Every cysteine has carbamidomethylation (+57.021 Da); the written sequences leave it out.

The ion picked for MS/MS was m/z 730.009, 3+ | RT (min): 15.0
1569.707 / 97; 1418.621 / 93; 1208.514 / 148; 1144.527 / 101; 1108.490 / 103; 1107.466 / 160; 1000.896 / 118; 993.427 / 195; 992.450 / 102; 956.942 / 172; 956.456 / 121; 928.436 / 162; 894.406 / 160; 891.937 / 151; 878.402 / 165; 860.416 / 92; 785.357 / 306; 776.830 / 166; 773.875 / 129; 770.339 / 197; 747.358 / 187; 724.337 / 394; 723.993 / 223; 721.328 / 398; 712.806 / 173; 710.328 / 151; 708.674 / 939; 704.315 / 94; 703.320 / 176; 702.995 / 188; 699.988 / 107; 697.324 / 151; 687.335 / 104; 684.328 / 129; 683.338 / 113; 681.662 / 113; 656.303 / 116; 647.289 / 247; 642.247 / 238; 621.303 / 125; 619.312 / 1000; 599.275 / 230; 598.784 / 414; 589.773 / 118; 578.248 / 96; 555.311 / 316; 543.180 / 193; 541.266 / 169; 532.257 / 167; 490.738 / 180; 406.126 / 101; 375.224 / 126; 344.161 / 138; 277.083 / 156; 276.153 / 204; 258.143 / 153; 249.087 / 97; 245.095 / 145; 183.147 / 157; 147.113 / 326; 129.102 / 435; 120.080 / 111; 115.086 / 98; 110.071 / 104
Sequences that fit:
  M[+15.9949]EEHVKPLTDNMQPM[+15.9949]VEK, 0.99
Molecular formula: C91H150N24O32S3 | Share of listed intensity explained: 69% | Protein match: Putative type-4 ice-structuring protein-like (LOC118291851, A0A2U9CZM5) | Location: 86-103 | Protein's organism: Scophthalmus maximus
Peaks accounted for: 147.113 y1 +K; 276.153 y2 +E; 375.224 y3 +V; 619.312 y5 +PM[+15.9949]; 747.358 y6 +Q; 878.402 y7 +M; 992.450 y8 +N; 1107.466 y9 +D; 1208.514 y10 +T; 773.875 y13^2+ +KPL; 891.937 y15^2+ +HV; 956.456 y16^2+ +E; 277.083 b2 +M[+15.9949]E; 406.126 b3 +E; 543.180 b4 +H; 642.247 b5 +V; 770.339 b6 +K; 490.738 b8^2+ +PL; 541.266 b9^2+ +T; 598.784 b10^2+ +D; 721.328 b12^2+ +NM; 1569.707 b13 +Q; 785.357 b13^2+; 956.942 b16^2+ +PM[+15.9949]V; 129.102 y1-H2O; 258.143 y2-H2O; 555.311 y5-CH4SO; 860.416 y7-H2O; 1144.527 y10-CH4SO; 578.248 b5-CH4SO; 532.257 b9-H2O^2+; 589.773 b10-H2O^2+; 647.289 b11-NH3^2+; 712.806 b12-NH3^2+; 776.830 b13-NH3^2+; 249.087 a2; 723.993 p-H2O^3+; 724.337 p-NH3^3+; 245.095 int(PM[+15.9949]); 344.161 int(PM[+15.9949]V); 110.071 imm(H)

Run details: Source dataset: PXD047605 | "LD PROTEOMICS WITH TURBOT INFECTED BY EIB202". Species sampled: Scophthalmus maximus. Cleavage enzyme: trypsin. Precursors were fragmented using HCD; instrument: Q Exactive HF.